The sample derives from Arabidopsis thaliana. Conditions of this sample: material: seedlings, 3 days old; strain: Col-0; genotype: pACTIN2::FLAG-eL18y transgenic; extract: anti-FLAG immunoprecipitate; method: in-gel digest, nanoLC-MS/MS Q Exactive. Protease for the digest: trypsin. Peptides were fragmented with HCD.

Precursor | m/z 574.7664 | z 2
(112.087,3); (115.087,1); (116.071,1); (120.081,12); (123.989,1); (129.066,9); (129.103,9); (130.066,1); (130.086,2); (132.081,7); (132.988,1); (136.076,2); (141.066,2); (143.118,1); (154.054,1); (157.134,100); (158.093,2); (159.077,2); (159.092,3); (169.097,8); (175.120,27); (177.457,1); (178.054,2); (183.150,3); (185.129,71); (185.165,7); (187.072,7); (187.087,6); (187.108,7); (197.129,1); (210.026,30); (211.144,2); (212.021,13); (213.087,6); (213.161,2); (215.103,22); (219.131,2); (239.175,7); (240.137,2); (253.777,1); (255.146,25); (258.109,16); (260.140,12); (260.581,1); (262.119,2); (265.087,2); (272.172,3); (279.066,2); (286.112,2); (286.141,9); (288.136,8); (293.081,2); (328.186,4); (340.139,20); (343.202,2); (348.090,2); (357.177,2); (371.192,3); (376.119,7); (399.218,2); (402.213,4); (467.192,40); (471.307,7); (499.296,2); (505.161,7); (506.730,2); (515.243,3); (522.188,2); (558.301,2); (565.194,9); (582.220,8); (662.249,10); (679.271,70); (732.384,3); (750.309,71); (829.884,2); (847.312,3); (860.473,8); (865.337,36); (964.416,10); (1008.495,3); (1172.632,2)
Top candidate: ALVDAPDM(diox)ER, 0.85; something else, 0.15
Modified residues: dioxidation on M8
Chemical formula: C46H77N13O19S
Calculated mass: 1147.5179 Da
Mass error: +0.3 ppm
Explained intensity: 69%
Backbone bonds with an ion: 7 of 9
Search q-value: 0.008
Precursor neutral mass: 1147.518 Da
Residues the ladder does not order: A1-L2, M8-E9
Assignments: {"imm. R-NH3": 112.087, "a2": 157.134, "y1-NH3": 158.093, "int(DA-CO)": 159.077, "int(AP)": 169.097, "y1": 175.120, "b2": 185.129, "int(LV-CO)": 185.165, "int(DA)": 187.072, "int(VD-CO)": 187.108, "int(PD)": 213.087, "int(LV)": 213.161, "int(VD)": 215.103, "int(M(diox)E-CO)": 265.087, "int(DM(diox))": 279.066, "int(VDA)": 286.141, "int(M(diox)E)": 293.081, "int(LVD)": 328.186, "y5++": 340.139, "int(PDM(diox))": 376.119, "y3": 467.192, "int(PDM(diox)E)": 505.161, "y4-NH3": 565.194, "y4": 582.220, "y5-NH3": 662.249, "y5": 679.271, "y6": 750.309, "y7": 865.337}